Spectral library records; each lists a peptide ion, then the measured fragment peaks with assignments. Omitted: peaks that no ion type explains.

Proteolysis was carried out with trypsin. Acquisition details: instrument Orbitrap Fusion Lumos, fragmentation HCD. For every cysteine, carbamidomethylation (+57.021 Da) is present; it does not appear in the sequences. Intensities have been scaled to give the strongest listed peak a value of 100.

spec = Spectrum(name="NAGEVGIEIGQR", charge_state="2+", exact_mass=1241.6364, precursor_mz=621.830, masses=np.array([143.119,158.093,171.113,175.120,186.089,187.073,243.109,360.201,372.155,473.289,602.330,772.440,871.509,1000.561,1057.575]), heights=np.array([15,44,8,31,53,11,15,14,22,19,22,100,68,14,73]), annotation=["internal GI-CO","a2","internal GI","y1","b2","internal GE","b3","y3","b4","y4","y5","y7","y8","y9","y10"])
ID confidence: 0.99